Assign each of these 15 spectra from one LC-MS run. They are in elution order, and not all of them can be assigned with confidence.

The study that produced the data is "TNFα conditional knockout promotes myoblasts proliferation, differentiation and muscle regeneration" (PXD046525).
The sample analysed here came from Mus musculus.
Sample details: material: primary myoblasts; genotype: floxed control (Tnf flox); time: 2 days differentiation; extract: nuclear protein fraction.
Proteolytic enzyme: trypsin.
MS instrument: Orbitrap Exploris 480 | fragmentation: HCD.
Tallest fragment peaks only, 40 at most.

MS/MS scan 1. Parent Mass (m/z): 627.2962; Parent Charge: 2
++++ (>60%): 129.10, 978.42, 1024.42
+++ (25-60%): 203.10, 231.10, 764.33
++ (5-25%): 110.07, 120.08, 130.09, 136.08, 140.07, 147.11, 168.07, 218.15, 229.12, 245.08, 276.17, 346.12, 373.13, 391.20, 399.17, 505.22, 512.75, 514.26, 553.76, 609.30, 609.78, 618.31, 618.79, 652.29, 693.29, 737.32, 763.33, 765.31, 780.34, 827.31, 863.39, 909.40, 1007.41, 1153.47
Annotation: 147.11 y1; 218.15 y2; 693.29 y6; 764.33 y7; 863.39 y8; 978.42 y9; 553.76 y10^2; 276.17 b2; 391.20 b3; 129.10 y1-18; 130.09 y1-17; 618.79 precursor-17^2; 120.08 imm. F
Leading candidate: FKDVAGC[+57.0215]EEAK (0.99)
Calculated mass: 1252.5758 Da
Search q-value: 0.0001
Protein match: Mitochondrial inner membrane m-AAA protease component AFG3L2 (Afg3l2, Q8JZQ2)
Position in protein: 306-316
Order not fixed by the main ion series: G6-E9

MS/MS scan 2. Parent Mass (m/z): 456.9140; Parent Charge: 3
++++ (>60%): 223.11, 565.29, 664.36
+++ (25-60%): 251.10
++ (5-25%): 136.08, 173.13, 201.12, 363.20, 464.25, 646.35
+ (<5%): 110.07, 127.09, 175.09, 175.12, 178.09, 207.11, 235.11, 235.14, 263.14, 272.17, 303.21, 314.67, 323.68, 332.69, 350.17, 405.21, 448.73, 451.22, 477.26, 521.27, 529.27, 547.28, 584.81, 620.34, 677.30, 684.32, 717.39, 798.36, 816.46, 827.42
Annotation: 175.12 y1; 303.21 y2; 717.39 y6; 816.46 y7; 477.26 y8^2; 584.81 y10^2; 201.12 b2; 173.13 a2; 110.07 imm. H
Leading candidate: SLSQHVEAVDKR (0.80); SLSQHVAEVDKR (0.05)
Further peaks fit a co-eluting peptide: SYVTTSTR [z=2] - 251.10 b2; 350.17 b3; 363.20 y3; 451.22 b4; 464.25 y4; 565.29 y5; 664.36 y6

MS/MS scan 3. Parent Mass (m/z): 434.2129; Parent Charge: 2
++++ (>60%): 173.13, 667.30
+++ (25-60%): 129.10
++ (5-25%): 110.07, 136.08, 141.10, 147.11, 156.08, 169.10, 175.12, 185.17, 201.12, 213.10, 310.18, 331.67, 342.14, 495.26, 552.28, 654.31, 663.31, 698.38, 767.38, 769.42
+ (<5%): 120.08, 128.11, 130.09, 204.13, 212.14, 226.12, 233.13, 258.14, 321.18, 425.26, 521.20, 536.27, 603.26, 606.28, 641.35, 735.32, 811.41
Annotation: 147.11 y1; 310.18 y2; 495.26 y4; 667.30 y6; 201.12 b2; 258.14 b3; 129.10 y1-18; 130.09 y1-17; 173.13 a2; 136.08 imm. Y
Leading candidate: SIGDGQYK (0.99)
Calculated mass: 866.4134 Da
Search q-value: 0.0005
Protein match: Integrin-linked kinase-associated serine/threonine phosphatase 2C (Ilkap, Q8R0F6)
Position in protein: 292-299
Order not fixed by the main ion series: S1-I2, G5-Q6

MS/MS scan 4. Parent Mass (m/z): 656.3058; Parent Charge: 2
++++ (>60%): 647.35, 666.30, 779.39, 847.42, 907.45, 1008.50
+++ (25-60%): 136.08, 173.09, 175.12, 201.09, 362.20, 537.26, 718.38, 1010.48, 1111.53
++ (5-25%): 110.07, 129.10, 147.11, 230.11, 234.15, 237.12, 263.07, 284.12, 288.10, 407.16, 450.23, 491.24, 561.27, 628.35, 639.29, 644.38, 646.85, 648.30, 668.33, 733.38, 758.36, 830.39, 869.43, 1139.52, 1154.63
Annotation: 147.11 y1; 234.15 y2; 362.20 y3; 491.24 y4; 718.38 y6; 847.42 y7; 1010.48 y8; 1111.53 y9; 201.09 b2; 129.10 y1-18; 830.39 y7-17; 284.12 b3-18; 173.09 a2; 136.08 imm. Y
Leading candidate: EATYENLEQSK (0.99)
Calculated mass: 1310.5990 Da
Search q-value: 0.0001
Protein match: Melanoma inhibitory activity protein 2 (Mia2, Q91ZV0)
Position in protein: 725-735
Order not fixed by the main ion series: E1-A2, N6-L7
Further peaks fit a co-eluting peptide: SSMTQLESSTSR [z=2] - 175.12 y1; 407.16 b4; 450.23 y4; 648.30 b6; 666.30 y6; 779.39 y7; 907.45 y8; 1008.50 y9

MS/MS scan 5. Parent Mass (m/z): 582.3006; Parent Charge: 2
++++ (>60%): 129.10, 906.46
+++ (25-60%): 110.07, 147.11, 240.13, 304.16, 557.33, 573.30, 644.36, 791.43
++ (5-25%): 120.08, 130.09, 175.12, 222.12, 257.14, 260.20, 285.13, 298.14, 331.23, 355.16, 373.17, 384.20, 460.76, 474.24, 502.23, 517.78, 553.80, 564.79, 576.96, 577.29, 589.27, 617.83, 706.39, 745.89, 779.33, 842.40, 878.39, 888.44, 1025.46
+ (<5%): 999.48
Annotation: 147.11 y1; 260.20 y2; 331.23 y3; 557.33 y5; 644.36 y6; 791.43 y7; 906.46 y8; 517.78 y9^2; 373.17 b3; 129.10 y1-18; 130.09 y1-17; 240.13 b2-18; 355.16 b3-18; 502.23 b4-18; 589.27 b5-18; 999.48 b9-18; 573.30 precursor-18^2; 298.14 int PEA; 120.08 imm. F
Leading candidate: EKDFSPEALK (0.99)
Calculated mass: 1162.5870 Da
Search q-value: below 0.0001
Protein match: Eukaryotic translation initiation factor 3 subunit H (Eif3h, Q91WK2)
Position in protein: 179-188
Order not fixed by the main ion series: P6-E7
Further peaks fit a co-eluting peptide: HFVLDEC[+57.0215]DK [z=2] - 285.13 b2; 384.20 b3; 779.33 y6; 878.39 y7; 1025.46 y8

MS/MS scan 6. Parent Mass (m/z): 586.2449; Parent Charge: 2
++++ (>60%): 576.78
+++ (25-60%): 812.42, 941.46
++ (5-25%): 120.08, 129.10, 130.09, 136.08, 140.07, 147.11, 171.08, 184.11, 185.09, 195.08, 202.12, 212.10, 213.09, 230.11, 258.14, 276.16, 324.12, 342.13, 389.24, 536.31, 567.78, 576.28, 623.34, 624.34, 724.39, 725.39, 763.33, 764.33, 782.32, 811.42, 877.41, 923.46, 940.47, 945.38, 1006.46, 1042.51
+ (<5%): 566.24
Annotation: 566.24 y4; 782.32 y6; 945.38 y7; 136.08 imm. Y
Leading candidate: EPYSEEMMR (0.90)
Calculated mass: 1170.4685 Da
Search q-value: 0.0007
Protein match: Tight junction protein 1 (Tjp1, P39447)
Position in protein: 1006-1014
Order not fixed by the main ion series: E1-P2, S4-E5, E6-R9
Further peaks fit a co-eluting peptide: QTESTSFLEK [z=2] - 147.11 y1; 230.11 b2; 276.16 y2; 389.24 y3; 536.31 y4; 623.34 y5; 724.39 y6; 811.42 y7; 940.47 y8

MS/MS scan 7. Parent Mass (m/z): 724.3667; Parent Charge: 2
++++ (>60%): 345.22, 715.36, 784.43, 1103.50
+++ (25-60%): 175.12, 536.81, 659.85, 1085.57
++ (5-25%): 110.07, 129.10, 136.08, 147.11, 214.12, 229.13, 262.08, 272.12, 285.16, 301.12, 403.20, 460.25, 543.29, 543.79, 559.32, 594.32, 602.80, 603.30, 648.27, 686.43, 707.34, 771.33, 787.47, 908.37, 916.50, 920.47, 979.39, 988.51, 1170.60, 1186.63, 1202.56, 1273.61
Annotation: 175.12 y1; 345.22 y3; 460.25 y4; 686.43 y6; 787.47 y7; 916.50 y8; 536.81 y9^2; 594.32 y10^2; 659.85 y11^2; 1103.50 b9; 1202.56 b10; 1273.61 b11; 229.13 y2-17; 1170.60 y10-17; 715.36 precursor-18^2
Leading candidate: EMDRETLIDVAR (0.99)
Calculated mass: 1446.7137 Da
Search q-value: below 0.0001
Protein match: T-complex protein 1 subunit zeta (Cct6a, P80317)
Position in protein: 142-153
Order not fixed by the main ion series: none

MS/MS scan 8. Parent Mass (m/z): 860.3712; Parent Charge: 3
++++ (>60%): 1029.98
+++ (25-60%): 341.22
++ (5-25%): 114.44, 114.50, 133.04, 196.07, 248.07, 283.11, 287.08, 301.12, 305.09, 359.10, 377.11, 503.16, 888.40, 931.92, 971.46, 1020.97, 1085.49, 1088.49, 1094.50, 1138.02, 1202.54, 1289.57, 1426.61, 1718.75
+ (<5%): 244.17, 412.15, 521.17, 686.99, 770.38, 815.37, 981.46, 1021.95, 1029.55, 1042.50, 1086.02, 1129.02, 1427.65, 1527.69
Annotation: 244.17 y2; 341.22 y3; 971.46 y8; 1042.50 y9; 1202.54 y10; 1289.57 y11; 1426.61 y12; 1527.69 y13; 888.40 y15^2; 931.92 y16^2; 981.46 y17^2; 1029.98 y18^2; 1094.50 y19^2; 1138.02 y20^2; 305.09 b3; 521.17 b5; 1020.97 y18-18^2; 1085.49 y19-18^2; 1129.02 y20-18^2; 287.08 b3-18; 503.16 b5-18; 248.07 int SC[+57.0215]; 359.10 int C[+57.0215]SE-18; 377.11 int C[+57.0215]SE; 133.04 imm. C(cam)
Leading candidate: GSC[+57.0215]SEPVSFTTHSC[+57.0215]APEC[+57.0215]PFPPK (0.99)
Calculated mass: 2578.0927 Da
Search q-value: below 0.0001
Protein match: Fibronectin type III domain-containing protein 3B (Fndc3b, Q6NWW9)
Position in protein: 367-389
Order not fixed by the main ion series: G1-C3, F9-T10, P16-F20, P22-K23

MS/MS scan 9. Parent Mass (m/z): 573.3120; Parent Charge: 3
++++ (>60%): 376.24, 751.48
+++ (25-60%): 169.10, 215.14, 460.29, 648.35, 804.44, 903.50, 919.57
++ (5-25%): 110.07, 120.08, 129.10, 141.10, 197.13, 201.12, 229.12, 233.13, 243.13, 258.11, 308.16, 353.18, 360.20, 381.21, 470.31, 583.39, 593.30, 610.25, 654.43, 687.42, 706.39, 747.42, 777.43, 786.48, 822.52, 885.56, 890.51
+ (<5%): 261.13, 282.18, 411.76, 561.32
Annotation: 610.25 y5; 201.12 b2; 129.10 y1-18
Leading candidate: VTLKPVLDEIC[+57.0215]ESSK (0.60); something else (0.40)
Further peaks fit a co-eluting peptide: EIVGVSTVWR [z=2] - 243.13 b2; 648.35 y5; 747.42 y6; 804.44 y7; 903.50 y8

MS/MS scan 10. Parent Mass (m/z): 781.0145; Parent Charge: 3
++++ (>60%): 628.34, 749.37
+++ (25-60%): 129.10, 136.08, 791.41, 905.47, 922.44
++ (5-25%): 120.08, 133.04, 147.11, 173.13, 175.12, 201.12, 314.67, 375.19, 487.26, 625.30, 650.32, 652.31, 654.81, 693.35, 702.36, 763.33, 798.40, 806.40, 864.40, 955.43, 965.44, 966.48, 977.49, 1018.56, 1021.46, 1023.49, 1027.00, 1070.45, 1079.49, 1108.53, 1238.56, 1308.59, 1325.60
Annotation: 175.12 y1; 652.31 y5; 749.37 y6; 375.19 y6^2; 864.40 y7; 965.44 y8; 1079.49 y9; 201.12 a2; 133.04 imm. C(cam); 136.08 imm. Y
Leading candidate: EVC[+57.0215]SWTVEGDVNTDPWAGYR (0.90)
Calculated mass: 2340.0117 Da
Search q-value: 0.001
Protein match: Methionine aminopeptidase 1 (Metap1, Q8BP48)
Position in protein: 63-82
Order not fixed by the main ion series: E1-V11, W16-Y19

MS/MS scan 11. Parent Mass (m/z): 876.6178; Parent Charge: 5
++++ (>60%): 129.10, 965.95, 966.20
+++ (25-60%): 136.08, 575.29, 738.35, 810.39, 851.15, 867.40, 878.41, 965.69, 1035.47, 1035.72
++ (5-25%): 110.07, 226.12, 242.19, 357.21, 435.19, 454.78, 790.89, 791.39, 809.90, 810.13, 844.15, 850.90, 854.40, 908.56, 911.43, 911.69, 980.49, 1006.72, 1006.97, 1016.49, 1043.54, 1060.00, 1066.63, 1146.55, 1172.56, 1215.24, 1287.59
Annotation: 575.29 y5; 738.35 y6; 867.40 y7; 980.49 y8; 1016.49 y16^2; 242.19 b2; 357.21 b3; 850.90 b14-17^2; 1287.59 b21-18^2; 110.07 imm. H; 136.08 imm. Y
Leading candidate: LKDYPQYC[+57.0215]QHLASISHFMQFPHHLQEYIEYGQQSR (0.60); something else (0.40)

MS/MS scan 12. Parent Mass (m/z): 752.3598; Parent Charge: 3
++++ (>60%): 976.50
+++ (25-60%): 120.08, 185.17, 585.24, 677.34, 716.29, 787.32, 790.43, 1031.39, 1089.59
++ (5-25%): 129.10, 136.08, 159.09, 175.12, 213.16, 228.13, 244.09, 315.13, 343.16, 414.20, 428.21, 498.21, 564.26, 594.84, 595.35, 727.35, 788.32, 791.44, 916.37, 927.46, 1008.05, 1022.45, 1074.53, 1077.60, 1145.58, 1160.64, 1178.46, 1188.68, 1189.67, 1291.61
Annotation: 175.12 y1; 498.21 y3; 585.24 y4; 716.29 y5; 787.32 y6; 916.37 y7; 1031.39 y8; 1178.46 y9; 213.16 b2; 1077.60 b11; 185.17 a2; 120.08 imm. F; 136.08 imm. Y
Leading candidate: VLTAVHGIQSAFDEAMSYC[+57.0215]R (0.90)
Calculated mass: 2254.0511 Da
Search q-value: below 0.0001
Protein match: Mediator of RNA polymerase II transcription subunit 6 (Med6, Q921D4)
Position in protein: 119-138
Order not fixed by the main ion series: V1-L2, T3-A11, Y18-C19

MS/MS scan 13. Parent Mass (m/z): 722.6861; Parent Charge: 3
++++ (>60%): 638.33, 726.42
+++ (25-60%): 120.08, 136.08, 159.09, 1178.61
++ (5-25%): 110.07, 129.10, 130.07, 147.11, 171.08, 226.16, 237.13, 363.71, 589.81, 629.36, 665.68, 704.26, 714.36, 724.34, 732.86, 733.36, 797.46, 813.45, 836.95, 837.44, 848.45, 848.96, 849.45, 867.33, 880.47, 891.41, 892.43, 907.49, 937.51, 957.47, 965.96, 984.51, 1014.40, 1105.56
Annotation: 147.11 y1; 629.36 y6; 726.42 y7; 363.71 y7^2; 797.46 y8; 638.33 y11^2; 891.41 b8; 129.10 y1-18; 120.08 imm. F; 136.08 imm. Y; 159.09 imm. W
Leading candidate: DPTFDTITYEWAPPGVTQK (0.90)
Calculated mass: 2165.0317 Da
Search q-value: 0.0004
Protein match: LIM and cysteine-rich domains protein 1 (Lmcd1, Q8VEE1)
Position in protein: 110-128
Order not fixed by the main ion series: D1-T8, Y9-W11, P14-Q18

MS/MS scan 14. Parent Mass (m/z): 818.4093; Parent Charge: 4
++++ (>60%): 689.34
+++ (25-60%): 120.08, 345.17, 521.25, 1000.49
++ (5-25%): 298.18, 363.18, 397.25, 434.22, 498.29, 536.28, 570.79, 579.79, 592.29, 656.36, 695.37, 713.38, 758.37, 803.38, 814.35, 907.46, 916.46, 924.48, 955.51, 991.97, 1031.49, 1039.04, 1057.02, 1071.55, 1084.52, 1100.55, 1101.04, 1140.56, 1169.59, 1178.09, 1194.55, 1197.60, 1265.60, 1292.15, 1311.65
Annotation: 363.18 y3; 434.22 y4; 521.25 y5; 592.29 y6; 689.34 y7; 345.17 y7^2; 803.38 y8; 916.46 y9; 1031.49 y10; 1194.55 y11; 1265.60 y12; 758.37 y14^2; 907.46 y17^2; 1000.49 y19^2; 1057.02 y20^2; 1100.55 y21^2; 298.18 b3; 397.25 b4; 498.29 b5; 656.36 b7; 713.38 b8; 924.48 b10; 1071.55 b11; 1039.04 b21^2; 1178.09 b23^2; 991.97 y19-17^2; 695.37 b8-18; 1140.56 b12-18; 1311.65 b14-17; 120.08 imm. F
Leading candidate: TPVVTGTGPNFSLGELQGHLAYDLNPASAGMR (0.95)
Calculated mass: 3269.6139 Da
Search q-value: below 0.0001
Protein match: Nuclear factor 1 C-type (Nfic, P70255)
Position in protein: 237-268
Order not fixed by the main ion series: T1-V3, G6-T7, P9-N10, G14-E15, L16-G18, H19-L20, G30-R32

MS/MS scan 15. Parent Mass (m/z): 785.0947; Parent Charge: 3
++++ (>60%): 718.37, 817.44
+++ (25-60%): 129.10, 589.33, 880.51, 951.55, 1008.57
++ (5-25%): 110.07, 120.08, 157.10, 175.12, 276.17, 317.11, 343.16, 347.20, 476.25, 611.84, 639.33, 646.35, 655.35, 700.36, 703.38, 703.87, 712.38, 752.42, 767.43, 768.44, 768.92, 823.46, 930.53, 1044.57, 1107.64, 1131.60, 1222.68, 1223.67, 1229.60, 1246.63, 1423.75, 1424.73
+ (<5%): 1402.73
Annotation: 175.12 y1; 276.17 y2; 347.20 y3; 476.25 y4; 589.33 y5; 718.37 y6; 817.44 y7; 930.53 y8; 1044.57 y9; 1131.60 y10; 1246.63 y11; 1402.73 y13; 767.43 b7; 880.51 b8; 951.55 b9; 1008.57 b10; 1107.64 b11; 611.84 b12^2; 655.35 b13^2; 1423.75 b14; 712.38 b14^2; 768.92 b15^2; 700.36 y6-18; 1229.60 y11-17; 646.35 b13-18^2; 703.38 b14-18^2; 703.87 b14-17^2; 129.10 int GV-28; 157.10 int GV; 317.11 int DSN; 343.16 int AGVD; 639.33 int PGLEEL
Leading candidate: KPGLEELLAGVDSNLVELEATR (0.99)
Calculated mass: 2352.2537 Da
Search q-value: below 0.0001
Protein match: E3 ubiquitin-protein ligase TRIM56 (Trim56, Q80VI1)
Position in protein: 213-234
Order not fixed by the main ion series: K1-L7